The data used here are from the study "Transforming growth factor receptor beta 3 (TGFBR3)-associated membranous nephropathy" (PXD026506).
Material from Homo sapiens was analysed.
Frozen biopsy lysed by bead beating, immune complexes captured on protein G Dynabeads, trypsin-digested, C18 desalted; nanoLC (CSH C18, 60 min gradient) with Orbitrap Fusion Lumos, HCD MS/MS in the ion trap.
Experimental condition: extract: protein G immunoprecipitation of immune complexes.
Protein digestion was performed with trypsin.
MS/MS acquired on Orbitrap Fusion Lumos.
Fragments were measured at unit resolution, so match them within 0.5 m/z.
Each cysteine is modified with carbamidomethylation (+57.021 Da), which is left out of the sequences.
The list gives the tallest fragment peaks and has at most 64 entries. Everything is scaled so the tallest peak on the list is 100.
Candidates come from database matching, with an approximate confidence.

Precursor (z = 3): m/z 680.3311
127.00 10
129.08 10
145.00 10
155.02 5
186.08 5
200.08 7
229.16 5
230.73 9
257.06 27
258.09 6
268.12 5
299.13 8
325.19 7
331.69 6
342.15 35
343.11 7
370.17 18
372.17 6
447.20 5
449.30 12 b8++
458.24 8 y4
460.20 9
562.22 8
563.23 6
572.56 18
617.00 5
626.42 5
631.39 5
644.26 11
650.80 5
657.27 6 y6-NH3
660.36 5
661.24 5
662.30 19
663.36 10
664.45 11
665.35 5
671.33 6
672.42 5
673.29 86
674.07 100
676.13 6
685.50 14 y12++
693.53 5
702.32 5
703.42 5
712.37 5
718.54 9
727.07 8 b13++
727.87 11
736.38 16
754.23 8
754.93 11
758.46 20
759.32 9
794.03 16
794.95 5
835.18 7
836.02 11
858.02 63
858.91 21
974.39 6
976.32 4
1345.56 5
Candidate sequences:
  KEIQNGNLHESDSESVPR - 85%
  none of these - 15%
Modified residues: none; Formula: C83H135N27O33; Mass error: -0.0 ppm; Intensity explained: 6%; Bond coverage: 4 of 17; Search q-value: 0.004; Taxon: Homo sapiens